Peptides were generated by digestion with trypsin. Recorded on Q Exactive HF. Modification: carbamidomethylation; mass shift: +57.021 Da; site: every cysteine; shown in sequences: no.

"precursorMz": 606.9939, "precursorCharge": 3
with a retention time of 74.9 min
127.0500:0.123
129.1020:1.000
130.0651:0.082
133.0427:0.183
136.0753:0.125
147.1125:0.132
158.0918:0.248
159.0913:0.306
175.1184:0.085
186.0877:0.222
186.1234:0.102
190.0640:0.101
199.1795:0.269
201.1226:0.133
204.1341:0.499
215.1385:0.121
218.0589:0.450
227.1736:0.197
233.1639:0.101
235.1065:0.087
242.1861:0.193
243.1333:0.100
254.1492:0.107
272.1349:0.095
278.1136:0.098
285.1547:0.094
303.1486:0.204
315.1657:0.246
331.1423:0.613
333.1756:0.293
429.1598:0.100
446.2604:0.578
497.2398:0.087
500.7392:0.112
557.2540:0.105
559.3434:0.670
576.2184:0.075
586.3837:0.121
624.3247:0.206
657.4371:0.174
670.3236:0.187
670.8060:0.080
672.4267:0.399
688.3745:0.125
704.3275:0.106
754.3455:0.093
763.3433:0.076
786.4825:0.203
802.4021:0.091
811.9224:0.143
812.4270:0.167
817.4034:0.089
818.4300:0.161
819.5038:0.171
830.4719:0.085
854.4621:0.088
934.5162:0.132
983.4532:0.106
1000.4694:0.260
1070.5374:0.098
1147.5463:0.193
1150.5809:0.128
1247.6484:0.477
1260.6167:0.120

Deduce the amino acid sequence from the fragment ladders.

For precursor m/z 606.9939 and charge 3+: neutral mass 1817.960 Da.

y series read C-terminus first; origin at water plus a proton (19.018):
y1 147.1125: +128.0947 = K
y2 204.1341: +57.0216 = G
y3 333.1756: +129.0415 = E
y4 446.2604: +113.0848 = L/I
y5 559.3434: +113.0830 = L/I
y6 672.4267: +113.0833 = L/I
y7 819.5038: +147.0771 = F
y8 934.5162: +115.0124 = D
y10 1150.5809: +216.0647 = a gap that could be D + T, or E + S
y11 1247.6484: +97.0675 = P
MH+ exceeds the last y ion by 571.32, corresponding to a gap (residues unknown)

Start at 1.007 (a proton) and follow the b series from the N-terminus:
b2 218.0589: +217.0516 = a gap that could be C(+57.02) + G
b3 331.1423: +113.0834 = L/I
b 1000.4694: +669.3271 = a gap (residues unknown)
b 1147.5463: +147.0769 = F
b 1260.6167: +113.0704 = L/I

Given the precursor mass, the b ion at 331.1423 and the y ion at 1247.6484 break bonds that are 241.18 apart: a gap that could be K + L/I

Together the steps give <217.0516>L<241.18>P<216.0647>DFLLLEGK, with each open stretch written as its mass. Leu and Ile weigh the same, so both are written L.

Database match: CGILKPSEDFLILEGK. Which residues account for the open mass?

C(cam)G accounts for the 217.0516 gap (calc. 217.052).
LK accounts for the 241.18 gap (calc. 241.179).
SE accounts for the 216.0647 gap (calc. 216.075).
Its calculated mass is 1817.960 Da, and the precursor gives 1817.960.

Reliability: high, 99%
Fragment ions: y1 +K (147.1125), y2 +G (204.1341), y3 +E (333.1756), y4 +L (446.2604), y5 +I (559.3434), y6 +L (672.4267), y7 +F (819.5038), y8 +D (934.5162), y10 +SE (1150.5809), y11 +P (1247.6484), y11^2+ (624.3247), y12^2+ +K (688.3745), b2 +CG (218.0589), b3 +I (331.1423), b9 (1000.4694), b9^2+ (500.7392), b10 +F (1147.5463), b11 +L (1260.6167), y1-H2O (129.1020), y2-H2O (186.1234), y3-H2O (315.1657), b9-NH3 (983.4532), a1 (133.0427), a2 (190.0640), a3 (303.1486), IL-CO internal (199.1795), LE-CO internal (215.1385), IL internal (227.1736), LK internal (242.1861), LE internal (243.1333), PSED internal (429.1598)